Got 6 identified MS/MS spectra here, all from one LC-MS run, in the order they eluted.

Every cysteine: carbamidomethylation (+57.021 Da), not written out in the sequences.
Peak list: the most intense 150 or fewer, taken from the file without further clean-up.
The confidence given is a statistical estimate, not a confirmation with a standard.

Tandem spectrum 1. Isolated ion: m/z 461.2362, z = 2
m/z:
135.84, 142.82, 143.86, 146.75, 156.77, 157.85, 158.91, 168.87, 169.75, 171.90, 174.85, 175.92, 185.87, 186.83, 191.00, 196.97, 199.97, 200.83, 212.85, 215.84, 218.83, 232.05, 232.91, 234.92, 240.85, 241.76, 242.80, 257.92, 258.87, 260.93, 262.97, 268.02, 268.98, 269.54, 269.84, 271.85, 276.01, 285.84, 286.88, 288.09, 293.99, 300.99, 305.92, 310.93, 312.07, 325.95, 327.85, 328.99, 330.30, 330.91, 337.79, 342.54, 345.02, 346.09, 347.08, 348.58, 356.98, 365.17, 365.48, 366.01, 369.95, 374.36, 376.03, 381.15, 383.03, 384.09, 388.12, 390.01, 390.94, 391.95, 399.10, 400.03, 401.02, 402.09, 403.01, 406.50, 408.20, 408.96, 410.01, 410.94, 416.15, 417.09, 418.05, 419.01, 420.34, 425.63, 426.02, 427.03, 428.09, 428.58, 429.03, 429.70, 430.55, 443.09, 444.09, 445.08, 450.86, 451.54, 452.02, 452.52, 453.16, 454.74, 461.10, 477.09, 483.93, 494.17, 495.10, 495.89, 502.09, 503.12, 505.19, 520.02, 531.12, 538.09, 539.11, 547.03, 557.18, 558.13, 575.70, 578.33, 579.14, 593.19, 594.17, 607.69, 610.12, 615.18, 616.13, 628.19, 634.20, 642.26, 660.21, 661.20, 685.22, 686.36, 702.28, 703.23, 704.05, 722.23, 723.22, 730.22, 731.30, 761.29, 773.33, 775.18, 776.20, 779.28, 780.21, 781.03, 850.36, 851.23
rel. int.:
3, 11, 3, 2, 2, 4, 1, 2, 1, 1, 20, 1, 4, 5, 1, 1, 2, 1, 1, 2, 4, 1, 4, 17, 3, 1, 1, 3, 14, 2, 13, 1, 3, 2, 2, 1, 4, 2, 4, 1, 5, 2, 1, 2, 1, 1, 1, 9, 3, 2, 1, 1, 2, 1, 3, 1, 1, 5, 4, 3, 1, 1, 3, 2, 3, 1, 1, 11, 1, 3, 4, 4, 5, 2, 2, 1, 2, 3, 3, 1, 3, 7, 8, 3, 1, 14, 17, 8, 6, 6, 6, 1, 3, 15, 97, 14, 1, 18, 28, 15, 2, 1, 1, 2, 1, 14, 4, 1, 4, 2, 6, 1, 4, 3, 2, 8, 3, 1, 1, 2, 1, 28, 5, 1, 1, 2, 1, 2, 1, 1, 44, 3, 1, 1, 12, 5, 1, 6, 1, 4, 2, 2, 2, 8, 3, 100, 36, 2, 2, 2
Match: AAGEVEAFK
Confidence: secure, 99%
Also possible: none found
Calculated monoisotopic mass: 920.4603 Da | Intensity explained: 36% | Observed mass: 920.458 Da
Peaks accounted for:
142.82,b2
199.97,b3
276.01,y2-H2O
293.99,y2
328.99,b4
347.08,y3-H2O
365.17,y3
390.01,y7 2+
425.63,y8 2+
428.09,b5
452.02,parent-H2O 2+
494.17,y4
495.10,y4 M+1
557.18,b6
558.13,b6 M+1
593.19,y5
594.17,y5 M+1
628.19,b7
722.23,y6
723.22,y6 M+1
775.18,b8
776.20,b8 M+1
779.28,y7
780.21,y7 M+1
850.36,y8

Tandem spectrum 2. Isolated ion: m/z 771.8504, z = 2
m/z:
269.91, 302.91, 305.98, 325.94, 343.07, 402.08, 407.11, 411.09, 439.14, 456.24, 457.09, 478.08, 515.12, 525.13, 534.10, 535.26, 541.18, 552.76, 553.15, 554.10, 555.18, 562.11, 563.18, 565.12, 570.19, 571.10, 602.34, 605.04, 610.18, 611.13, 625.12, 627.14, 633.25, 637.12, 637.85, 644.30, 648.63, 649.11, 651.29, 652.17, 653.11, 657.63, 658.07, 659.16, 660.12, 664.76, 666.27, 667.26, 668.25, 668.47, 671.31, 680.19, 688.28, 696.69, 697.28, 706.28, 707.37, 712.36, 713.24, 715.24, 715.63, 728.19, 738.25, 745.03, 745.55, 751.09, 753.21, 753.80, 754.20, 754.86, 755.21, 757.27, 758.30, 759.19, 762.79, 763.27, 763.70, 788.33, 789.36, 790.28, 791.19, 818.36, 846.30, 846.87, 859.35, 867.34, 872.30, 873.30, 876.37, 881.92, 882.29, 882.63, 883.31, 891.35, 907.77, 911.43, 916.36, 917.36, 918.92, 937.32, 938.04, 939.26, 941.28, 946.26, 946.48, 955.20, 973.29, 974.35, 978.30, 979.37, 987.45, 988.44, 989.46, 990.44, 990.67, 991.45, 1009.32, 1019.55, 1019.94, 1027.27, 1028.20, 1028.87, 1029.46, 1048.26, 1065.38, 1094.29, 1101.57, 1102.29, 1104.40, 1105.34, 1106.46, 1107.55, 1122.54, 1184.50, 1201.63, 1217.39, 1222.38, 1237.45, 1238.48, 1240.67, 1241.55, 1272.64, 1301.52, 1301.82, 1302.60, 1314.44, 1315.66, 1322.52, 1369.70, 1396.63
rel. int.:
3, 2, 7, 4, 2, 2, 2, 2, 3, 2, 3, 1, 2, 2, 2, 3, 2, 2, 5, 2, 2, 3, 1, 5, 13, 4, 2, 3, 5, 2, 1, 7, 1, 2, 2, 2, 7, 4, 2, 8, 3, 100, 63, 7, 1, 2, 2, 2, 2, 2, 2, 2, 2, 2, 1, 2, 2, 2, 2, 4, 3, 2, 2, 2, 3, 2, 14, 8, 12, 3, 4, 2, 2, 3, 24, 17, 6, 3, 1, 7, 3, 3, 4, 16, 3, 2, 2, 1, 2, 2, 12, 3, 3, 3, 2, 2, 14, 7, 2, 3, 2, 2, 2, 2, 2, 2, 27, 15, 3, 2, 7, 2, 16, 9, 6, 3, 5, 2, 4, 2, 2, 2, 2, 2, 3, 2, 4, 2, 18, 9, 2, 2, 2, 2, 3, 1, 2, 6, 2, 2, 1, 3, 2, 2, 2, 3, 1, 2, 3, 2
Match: IDPIMGYTSSGDMR
Confidence: secure, 99%
Also possible: none found
Calculated monoisotopic mass: 1541.6854 Da | Intensity explained: 41% | Observed mass: 1541.686 Da
Peaks accounted for:
305.98,y2
439.14,b4
565.12,y5
570.19,b5
571.10,b5 M+1
627.14,b6
652.17,y6
653.11,y6 M+1
657.63,y12 2+
715.24,y13 2+
753.21,y7
762.79,parent-H2O 2+
790.28,b7
791.19,b7 M+1
891.35,b8
916.36,y8
917.36,y8 M+1
955.20,y9-H2O
973.29,y9
974.35,y9 M+1
978.30,b9
979.37,b9 M+1
1065.38,b10
1104.40,y10 or b11-H2O
1237.45,b12
1238.48,b12 M+1
1314.44,y12

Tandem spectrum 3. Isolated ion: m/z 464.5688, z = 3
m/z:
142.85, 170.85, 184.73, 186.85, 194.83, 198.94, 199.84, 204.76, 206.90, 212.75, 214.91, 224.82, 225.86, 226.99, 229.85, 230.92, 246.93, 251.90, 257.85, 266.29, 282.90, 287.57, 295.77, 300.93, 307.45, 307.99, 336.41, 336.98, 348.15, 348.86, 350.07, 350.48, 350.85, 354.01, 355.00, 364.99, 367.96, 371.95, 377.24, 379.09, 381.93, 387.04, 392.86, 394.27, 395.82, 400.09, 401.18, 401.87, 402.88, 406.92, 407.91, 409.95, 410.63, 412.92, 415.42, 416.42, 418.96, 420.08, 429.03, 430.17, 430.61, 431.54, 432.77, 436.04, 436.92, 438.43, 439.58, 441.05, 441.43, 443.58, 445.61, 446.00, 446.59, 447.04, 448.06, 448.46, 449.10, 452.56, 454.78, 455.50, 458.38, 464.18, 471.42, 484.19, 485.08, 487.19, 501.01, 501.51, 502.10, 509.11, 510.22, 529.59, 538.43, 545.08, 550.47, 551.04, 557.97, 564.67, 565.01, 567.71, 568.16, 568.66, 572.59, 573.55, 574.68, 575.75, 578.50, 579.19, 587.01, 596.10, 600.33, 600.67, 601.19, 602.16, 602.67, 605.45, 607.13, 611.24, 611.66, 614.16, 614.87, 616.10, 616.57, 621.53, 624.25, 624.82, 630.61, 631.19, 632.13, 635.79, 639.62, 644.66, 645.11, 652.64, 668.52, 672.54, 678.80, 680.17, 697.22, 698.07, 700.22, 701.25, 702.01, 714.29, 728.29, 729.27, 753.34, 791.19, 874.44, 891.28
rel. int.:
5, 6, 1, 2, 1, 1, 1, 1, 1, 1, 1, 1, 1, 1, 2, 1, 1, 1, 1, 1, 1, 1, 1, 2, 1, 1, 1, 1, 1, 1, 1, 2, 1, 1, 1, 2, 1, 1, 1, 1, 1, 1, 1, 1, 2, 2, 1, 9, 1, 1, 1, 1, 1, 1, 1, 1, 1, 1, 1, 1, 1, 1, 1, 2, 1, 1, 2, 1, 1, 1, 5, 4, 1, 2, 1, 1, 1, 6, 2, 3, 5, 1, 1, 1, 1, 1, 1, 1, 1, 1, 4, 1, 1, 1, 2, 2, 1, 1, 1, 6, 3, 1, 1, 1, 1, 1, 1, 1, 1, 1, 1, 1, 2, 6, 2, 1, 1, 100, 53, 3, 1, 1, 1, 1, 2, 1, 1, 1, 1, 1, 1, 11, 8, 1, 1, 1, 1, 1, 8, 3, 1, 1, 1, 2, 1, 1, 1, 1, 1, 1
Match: GLSDEAFAHFVAK
Confidence: secure, 98%
Also possible: none found
Calculated monoisotopic mass: 1390.6881 Da | Intensity explained: 33% | From protein: Alpha-D-ribose 1-methylphosphonate 5-triphosphate diphosphatase (HLI17_27960, A0A7Y2W8T5) | Observed mass: 1390.685 Da
Peaks accounted for:
401.87,y7-NH3 2+ or y11-H2O 3+
510.22,y9 2+
567.71,y10 2+
611.24,y11 2+

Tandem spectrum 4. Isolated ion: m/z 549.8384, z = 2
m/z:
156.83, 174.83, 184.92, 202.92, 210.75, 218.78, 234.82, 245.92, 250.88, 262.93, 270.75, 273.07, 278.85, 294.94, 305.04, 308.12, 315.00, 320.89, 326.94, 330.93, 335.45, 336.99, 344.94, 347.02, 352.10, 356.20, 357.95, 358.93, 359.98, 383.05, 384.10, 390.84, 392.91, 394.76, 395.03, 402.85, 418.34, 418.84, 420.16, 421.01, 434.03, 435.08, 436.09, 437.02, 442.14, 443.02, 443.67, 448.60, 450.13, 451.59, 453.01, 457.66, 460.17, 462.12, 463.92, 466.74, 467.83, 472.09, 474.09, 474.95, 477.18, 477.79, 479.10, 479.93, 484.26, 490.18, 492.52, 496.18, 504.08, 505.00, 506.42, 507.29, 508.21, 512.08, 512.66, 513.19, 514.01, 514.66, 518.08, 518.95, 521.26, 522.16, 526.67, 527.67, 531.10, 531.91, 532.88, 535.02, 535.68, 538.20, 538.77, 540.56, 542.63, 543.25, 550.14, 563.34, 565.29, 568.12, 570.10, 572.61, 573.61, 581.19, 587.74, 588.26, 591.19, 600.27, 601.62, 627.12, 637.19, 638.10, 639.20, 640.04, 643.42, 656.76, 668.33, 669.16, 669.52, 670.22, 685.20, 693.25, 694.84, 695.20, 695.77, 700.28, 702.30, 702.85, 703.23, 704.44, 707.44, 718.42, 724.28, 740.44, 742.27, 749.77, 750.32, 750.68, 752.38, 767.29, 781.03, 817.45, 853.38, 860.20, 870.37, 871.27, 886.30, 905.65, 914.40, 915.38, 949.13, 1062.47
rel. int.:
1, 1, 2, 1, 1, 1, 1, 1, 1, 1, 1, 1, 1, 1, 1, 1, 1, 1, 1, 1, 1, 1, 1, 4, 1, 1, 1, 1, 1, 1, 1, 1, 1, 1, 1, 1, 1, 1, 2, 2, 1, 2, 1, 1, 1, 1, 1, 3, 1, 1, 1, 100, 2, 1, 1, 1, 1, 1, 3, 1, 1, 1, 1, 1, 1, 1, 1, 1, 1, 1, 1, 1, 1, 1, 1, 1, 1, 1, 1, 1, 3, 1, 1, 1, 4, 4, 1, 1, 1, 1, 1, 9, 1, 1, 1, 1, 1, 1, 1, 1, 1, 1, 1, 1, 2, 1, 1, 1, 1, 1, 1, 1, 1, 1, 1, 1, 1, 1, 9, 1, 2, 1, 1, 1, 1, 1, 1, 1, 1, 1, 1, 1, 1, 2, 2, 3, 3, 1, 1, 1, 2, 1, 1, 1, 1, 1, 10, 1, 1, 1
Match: AIPILMLTAR
Confidence: secure, 99%
Also possible: none found
Calculated monoisotopic mass: 1097.6631 Da | Intensity explained: 52% | Observed mass: 1097.662 Da
Peaks accounted for:
347.02,y3
448.60,y8-H2O 2+
457.66,y8 2+
540.56,parent-H2O 2+
591.19,y5
752.38,b7
853.38,b8
914.40,y8
915.38,y8 M+1

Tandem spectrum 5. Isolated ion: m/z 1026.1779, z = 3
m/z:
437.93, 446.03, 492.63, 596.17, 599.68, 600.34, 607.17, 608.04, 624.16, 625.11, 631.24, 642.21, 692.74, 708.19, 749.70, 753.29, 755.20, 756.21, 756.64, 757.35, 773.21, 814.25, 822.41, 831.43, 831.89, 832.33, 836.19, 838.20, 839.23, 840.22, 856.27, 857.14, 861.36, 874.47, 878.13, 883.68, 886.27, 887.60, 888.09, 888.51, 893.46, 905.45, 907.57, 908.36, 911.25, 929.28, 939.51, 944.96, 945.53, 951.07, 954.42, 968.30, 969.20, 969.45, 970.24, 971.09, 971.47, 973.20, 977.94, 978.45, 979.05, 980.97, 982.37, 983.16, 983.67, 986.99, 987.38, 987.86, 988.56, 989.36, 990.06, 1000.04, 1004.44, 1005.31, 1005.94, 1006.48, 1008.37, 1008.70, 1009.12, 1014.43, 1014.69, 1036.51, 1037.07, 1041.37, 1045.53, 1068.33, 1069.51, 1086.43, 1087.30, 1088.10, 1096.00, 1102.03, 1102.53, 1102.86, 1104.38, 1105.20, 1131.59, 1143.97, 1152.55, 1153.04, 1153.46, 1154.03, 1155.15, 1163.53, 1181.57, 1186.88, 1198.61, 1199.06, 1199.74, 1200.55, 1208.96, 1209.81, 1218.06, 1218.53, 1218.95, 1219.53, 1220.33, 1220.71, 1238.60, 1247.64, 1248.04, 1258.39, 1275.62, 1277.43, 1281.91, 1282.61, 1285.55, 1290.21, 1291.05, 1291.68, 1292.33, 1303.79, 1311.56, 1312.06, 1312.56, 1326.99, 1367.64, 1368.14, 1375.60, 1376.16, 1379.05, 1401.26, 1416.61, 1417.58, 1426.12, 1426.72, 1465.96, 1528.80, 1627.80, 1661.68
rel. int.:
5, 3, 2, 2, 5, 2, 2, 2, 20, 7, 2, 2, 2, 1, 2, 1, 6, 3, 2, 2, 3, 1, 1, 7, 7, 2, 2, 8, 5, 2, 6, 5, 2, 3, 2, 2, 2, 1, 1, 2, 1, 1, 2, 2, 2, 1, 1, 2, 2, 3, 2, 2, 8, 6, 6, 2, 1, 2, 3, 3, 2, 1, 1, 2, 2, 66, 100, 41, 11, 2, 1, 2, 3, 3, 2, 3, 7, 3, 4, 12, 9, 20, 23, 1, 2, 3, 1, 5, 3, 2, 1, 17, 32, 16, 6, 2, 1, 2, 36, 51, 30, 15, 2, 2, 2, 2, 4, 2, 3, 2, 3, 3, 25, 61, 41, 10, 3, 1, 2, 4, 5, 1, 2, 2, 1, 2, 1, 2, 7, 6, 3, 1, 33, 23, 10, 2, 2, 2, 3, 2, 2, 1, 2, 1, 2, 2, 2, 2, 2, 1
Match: EPTQWMTMVPTIYNADTLGIRPDLTGR
Confidence: probable, 90%
Also possible: none found
Calculated monoisotopic mass: 3075.5158 Da | Intensity explained: 32% | Observed mass: 3075.512 Da
Peaks accounted for:
624.16,b5-H2O
625.11,b5-H2O M+1
773.21,b6
831.43,y15 2+
838.20,b14-H2O 2+
874.47,b7
986.99,y18 2+
1005.31,b8
1036.51,y19 2+
1086.43,b9-H2O
1087.30,b9-H2O M+1
1102.53,y20 2+
1104.38,b9
1105.20,b9 M+1
1153.04,y21 2+
1198.61,y11
1218.53,y22 2+
1311.56,y23 2+

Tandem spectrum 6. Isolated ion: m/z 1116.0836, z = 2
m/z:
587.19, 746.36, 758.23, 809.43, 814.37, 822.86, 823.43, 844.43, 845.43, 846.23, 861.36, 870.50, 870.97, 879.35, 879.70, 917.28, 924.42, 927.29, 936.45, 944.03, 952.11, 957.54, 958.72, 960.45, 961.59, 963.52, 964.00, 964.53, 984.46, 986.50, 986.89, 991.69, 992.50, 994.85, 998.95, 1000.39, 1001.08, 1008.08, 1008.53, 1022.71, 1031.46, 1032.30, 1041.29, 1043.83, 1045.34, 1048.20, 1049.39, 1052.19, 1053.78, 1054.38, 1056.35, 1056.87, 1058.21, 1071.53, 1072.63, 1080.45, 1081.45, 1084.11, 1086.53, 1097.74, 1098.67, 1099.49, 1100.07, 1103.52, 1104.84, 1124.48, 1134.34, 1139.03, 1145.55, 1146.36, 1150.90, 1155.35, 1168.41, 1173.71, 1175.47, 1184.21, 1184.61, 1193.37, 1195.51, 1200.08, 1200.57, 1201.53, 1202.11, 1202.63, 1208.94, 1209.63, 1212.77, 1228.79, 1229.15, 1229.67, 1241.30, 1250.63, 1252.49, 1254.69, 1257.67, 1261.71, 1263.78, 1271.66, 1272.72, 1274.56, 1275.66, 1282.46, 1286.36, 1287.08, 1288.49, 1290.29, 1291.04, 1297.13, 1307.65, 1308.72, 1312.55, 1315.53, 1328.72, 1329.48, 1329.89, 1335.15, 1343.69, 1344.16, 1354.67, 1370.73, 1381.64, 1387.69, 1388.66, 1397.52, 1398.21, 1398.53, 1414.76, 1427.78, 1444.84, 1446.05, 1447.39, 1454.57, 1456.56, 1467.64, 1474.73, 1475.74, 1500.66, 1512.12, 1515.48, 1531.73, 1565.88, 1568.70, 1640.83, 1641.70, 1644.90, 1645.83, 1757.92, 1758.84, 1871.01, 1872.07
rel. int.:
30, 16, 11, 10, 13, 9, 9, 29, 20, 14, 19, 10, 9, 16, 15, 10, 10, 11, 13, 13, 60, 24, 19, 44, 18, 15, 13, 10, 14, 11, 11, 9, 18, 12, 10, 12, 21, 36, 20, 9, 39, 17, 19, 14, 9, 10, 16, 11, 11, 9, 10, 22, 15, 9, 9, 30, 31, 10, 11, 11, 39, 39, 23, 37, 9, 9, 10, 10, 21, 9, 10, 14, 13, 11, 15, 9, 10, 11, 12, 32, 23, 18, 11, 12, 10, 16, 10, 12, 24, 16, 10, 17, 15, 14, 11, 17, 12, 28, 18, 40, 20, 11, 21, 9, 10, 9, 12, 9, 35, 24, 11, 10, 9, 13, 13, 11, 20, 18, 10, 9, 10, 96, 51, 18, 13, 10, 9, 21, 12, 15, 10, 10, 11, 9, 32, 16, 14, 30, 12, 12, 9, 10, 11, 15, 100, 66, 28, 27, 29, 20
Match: VVDRFEDVANEISGILIENV
Confidence: secure, 99%
Also possible: none found
Calculated monoisotopic mass: 2230.1481 Da | Intensity explained: 34% | Observed mass: 2230.153 Da
Peaks accounted for:
746.36,b6
844.43,y8
845.43,y8 M+1
861.36,b7
957.54,y9
958.72,y9 M+1
960.45,b8
961.59,b8 M+1
1031.46,b9
1032.30,b9 M+1
1086.53,y10
1145.55,b10
1146.36,b10 M+1
1200.57,y11
1201.53,y11 M+1
1271.66,y12
1272.72,y12 M+1
1274.56,b11
1275.66,b11 M+1
1370.73,y13
1387.69,b12
1388.66,b12 M+1
1474.73,b13
1475.74,b13 M+1
1531.73,b14
1644.90,b15
1645.83,b15 M+1
1757.92,b16
1758.84,b16 M+1
1871.01,b17
1872.07,b17 M+1

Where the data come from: The biological material was derived from Rhizobium cf. leguminosarum. The study examines how Rhizobium leguminosarum metabolises sulfoquinovose by comparing whole-cell proteomes of cultures grown with and without sulfoquinovose. Five biological replicates per growth condition were analysed by label-free quantification. Proteins were digested with trypsin. Fragment spectra were generated by CID and measured on LTQ Orbitrap Elite. Fragment m/z values are accurate only to about 0.5.